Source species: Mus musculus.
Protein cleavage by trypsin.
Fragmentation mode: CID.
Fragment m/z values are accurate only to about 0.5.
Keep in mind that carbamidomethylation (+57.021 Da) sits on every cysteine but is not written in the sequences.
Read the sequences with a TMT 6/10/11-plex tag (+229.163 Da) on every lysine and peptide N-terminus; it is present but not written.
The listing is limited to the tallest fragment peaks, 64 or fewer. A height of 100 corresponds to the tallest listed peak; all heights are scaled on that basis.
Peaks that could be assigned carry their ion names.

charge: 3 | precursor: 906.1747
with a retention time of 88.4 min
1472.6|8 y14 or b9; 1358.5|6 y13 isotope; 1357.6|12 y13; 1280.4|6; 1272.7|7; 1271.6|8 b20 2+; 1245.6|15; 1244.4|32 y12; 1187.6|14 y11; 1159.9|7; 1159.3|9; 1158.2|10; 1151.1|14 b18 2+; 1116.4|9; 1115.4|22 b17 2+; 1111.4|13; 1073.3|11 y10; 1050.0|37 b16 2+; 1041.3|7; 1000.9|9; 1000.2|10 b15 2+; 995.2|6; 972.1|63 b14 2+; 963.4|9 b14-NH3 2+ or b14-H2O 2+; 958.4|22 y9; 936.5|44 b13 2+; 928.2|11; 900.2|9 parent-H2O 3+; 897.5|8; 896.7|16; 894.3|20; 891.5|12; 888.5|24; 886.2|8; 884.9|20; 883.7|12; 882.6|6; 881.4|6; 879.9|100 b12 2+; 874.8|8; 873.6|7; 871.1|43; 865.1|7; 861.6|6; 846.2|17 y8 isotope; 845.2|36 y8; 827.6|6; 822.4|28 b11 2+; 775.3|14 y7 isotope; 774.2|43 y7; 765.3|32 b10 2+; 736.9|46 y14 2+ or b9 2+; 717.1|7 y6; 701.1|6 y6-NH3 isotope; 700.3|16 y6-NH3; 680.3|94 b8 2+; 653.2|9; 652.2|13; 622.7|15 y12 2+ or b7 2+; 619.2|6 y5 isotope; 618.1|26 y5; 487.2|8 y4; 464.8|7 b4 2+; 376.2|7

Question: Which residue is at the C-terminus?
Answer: Arginine, i.e. R.

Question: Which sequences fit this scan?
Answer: KVIESTQDLGNDLAGVMALQR (0.99)

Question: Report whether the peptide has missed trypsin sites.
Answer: Missed sites: 1, after K1.

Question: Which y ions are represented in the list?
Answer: y4, y5, y6, y7, y8, y9, y10, y11, y12 and y13.

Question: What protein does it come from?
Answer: Spectrin beta chain, non-erythrocytic 1 (Sptbn1, Q62261), residues 976 to 996.

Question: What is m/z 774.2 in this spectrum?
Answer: The peak at m/z 774.2 is y7: the last 7 residues (GVMALQR), charge 1+.